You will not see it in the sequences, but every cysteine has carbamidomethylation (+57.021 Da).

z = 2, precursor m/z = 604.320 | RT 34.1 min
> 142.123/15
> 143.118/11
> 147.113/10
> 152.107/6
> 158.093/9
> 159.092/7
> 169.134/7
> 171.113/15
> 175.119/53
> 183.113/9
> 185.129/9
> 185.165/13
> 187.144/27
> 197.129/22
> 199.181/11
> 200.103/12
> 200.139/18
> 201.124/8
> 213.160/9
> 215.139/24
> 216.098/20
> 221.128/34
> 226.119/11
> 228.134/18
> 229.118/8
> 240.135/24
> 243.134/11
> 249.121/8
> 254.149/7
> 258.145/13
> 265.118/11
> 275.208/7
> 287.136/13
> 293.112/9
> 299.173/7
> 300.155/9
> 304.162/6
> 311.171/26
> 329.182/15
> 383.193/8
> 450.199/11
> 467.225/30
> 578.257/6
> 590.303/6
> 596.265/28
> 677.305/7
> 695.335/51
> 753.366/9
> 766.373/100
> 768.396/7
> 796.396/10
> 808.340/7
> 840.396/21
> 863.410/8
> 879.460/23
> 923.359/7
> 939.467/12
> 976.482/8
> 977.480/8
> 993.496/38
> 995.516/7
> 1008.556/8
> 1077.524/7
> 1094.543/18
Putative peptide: LTNLAVEYER
Posterior probability: 0.99
Mods: none
Molecular formula: C53H86N14O18
Theoretical neutral mass: 1206.6245 Da
Explained intensity: 67%
Bond coverage: 9 of 9
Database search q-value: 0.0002
Precursor neutral mass: 1206.625 Da
Annotation:
> 142.123/15 ?
> 143.118/11 internal AV-CO
> 147.113/10 ?
> 152.107/6 ?
> 158.093/9 y1-NH3
> 159.092/7 ?
> 169.134/7 ?
> 171.113/15 internal AV
> 175.119/53 y1
> 183.113/9 ?
> 185.129/9 internal LA
> 185.165/13 ?
> 187.144/27 a2
> 197.129/22 b2-H2O
> 199.181/11 ?
> 200.103/12 ?
> 200.139/18 internal NL-CO
> 201.124/8 internal VE-CO
> 213.160/9 ?
> 215.139/24 b2
> 216.098/20 internal TN
> 221.128/34 ?
> 226.119/11 ?
> 228.134/18 internal NL
> 229.118/8 internal VE
> 240.135/24 ?
> 243.134/11 ?
> 249.121/8 ?
> 254.149/7 ?
> 258.145/13 ?
> 265.118/11 internal EY-CO
> 275.208/7 ?
> 287.136/13 y2-NH3
> 293.112/9 internal EY
> 299.173/7 internal NLA
> 300.155/9 internal AVE
> 304.162/6 y2
> 311.171/26 b3-H2O
> 329.182/15 b3
> 383.193/8 ?
> 450.199/11 y3-NH3
> 467.225/30 y3
> 578.257/6 y4-H2O
> 590.303/6 ?
> 596.265/28 y4
> 677.305/7 ?
> 695.335/51 y5
> 753.366/9 ?
> 766.373/100 y6
> 768.396/7 ?
> 796.396/10 ?
> 808.340/7 ?
> 840.396/21 ?
> 863.410/8 ?
> 879.460/23 y7
> 923.359/7 ?
> 939.467/12 ?
> 976.482/8 y8-NH3
> 977.480/8 y8-NH3 M+1
> 993.496/38 y8
> 995.516/7 ?
> 1008.556/8 ?
> 1077.524/7 y9-NH3
> 1094.543/18 y9

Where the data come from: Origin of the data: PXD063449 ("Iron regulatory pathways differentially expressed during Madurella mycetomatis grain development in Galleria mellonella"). The sample material stems from Madurella mycetomatis. Recorded for this sample: strain: MM55; material: mycelia; treatment: iron limitation; time: 7 days; medium: iron-deplete yeast nitrogen base with glucose and glutamine, pH 6.5; extract: SDS lysate, FASP tryptic digest. Enzymatic digestion was performed using trypsin. Which instrument and fragmentation? Q Exactive and HCD.